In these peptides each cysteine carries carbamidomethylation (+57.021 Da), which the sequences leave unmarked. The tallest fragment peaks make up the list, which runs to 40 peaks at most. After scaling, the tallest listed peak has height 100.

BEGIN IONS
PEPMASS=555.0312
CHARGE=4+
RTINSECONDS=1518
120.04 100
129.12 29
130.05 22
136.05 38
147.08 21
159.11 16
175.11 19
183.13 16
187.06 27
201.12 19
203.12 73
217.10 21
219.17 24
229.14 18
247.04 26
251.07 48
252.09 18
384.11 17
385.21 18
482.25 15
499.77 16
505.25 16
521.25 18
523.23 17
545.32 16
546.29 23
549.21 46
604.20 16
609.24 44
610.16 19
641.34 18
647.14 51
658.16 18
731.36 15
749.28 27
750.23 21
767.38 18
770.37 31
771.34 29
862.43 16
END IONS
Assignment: FMLTGSHIDAILFLHHHNN
Assignment confidence: 0.90
PTMs: none
Calculated monoisotopic mass: 2216.0949 Da
Mass error: +0.3 ppm
Matched intensity: 32%
Backbone bonds with an ion: 5 of 18
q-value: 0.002
Protein: LD24482p (Dref, Q86NK7)
Position in protein: 691-709
Taxon: Drosophila melanogaster
Precursor neutral mass: 2216.096 Da
Stretches of unproven order: F1-M2, L3-L14
Explained peaks:
ion	m/z
imm. F	120.04
y2-H2O	229.14
y2	247.04
a2	251.07
y3	384.11
y4	521.25
y16+++ or a6	609.24
y17+++	647.14
y5	658.16

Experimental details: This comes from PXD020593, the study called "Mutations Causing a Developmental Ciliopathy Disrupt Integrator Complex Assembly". The study covers Drosophila melanogaster and Homo sapiens. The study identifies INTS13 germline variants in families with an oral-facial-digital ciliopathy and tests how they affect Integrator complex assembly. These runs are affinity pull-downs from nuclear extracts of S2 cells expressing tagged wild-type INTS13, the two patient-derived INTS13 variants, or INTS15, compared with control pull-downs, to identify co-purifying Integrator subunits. Conditions of this sample: strain: S2. Cleavage enzyme: trypsin. Spectra were acquired on Orbitrap Fusion. Fragment m/z values are accurate only to about 0.5.